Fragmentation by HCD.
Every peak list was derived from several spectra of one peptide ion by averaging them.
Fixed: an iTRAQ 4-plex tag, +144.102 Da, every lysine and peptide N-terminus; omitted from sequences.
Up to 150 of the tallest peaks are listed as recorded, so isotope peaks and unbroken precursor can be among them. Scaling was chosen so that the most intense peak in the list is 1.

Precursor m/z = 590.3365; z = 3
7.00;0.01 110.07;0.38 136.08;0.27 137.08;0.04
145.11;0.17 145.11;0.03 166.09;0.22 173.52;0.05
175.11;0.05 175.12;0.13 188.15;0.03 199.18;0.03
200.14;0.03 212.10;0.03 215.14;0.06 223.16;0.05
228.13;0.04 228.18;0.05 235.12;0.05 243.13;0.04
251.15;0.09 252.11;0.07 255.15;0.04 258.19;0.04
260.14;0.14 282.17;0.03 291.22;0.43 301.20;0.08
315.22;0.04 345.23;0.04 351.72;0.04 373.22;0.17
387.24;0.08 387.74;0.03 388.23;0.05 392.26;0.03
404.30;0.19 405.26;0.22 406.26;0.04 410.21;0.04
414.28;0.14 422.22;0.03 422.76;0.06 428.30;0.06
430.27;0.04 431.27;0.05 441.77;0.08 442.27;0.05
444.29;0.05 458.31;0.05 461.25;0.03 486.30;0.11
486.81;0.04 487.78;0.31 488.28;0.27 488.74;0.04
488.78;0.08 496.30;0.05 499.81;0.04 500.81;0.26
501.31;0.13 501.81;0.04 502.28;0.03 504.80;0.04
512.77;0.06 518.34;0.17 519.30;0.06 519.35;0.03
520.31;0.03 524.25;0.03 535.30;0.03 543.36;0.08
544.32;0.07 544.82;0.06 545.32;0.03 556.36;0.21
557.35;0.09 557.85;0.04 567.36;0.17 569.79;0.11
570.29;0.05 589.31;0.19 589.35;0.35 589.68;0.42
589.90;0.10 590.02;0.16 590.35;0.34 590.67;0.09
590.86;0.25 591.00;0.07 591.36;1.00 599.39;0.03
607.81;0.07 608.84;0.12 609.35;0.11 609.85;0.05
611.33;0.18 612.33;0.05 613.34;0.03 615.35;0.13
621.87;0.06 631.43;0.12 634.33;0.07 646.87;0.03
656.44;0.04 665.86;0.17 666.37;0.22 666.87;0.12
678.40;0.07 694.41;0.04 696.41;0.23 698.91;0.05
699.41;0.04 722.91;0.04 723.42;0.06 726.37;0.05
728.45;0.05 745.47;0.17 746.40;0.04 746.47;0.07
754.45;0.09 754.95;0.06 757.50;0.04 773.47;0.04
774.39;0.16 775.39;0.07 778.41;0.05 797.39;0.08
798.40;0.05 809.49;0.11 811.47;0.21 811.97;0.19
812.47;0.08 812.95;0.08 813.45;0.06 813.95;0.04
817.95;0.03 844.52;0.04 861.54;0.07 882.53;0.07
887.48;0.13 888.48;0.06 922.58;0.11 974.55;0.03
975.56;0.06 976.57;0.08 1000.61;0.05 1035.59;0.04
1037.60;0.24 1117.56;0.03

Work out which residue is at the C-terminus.
The residue is lysine (K).

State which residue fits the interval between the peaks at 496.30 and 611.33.
The two peaks differ by 115.03; this matches aspartate (D), residue mass 115.03.

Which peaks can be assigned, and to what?
291.22 y(1) +K
405.26 y(2) +N
518.34 y(3) +L
631.43 y(4) +L
745.47 y(5) +N
882.53 y(6) +H
441.77 y(6)++
282.17 b(1) +H
496.30 b(3) +LT
611.33 b(4) +D
774.39 b(5) +Y
887.48 b(6) +I
512.77 b(7)++ +H
569.79 b(8)++ +N
388.23 y(2)-NH3
728.45 y(5)-NH3
746.40 a(5)
110.07 H immonium
136.08 Y immonium
145.11 tag ion
137.08 Y immonium 13C
406.26 y(2) 13C
442.27 y(6)++ 13C
519.35 y(3) 13C
570.29 b(8)++ 13C
612.33 b(4) 13C
613.34 b(4) 13C2
746.47 y(5) 13C
775.39 b(5) 13C
888.48 b(6) 13C

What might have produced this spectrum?
HLTDYIHNLLNK (0.99)

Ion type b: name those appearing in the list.
b1, b3, b4, b5, b6, b7 and b8.

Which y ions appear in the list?
y1, y2, y3, y4, y5 and y6.

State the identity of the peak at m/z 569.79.
m/z 569.79 is b(8)++: the first 8 residues (HLTDYIHN), charge 2+.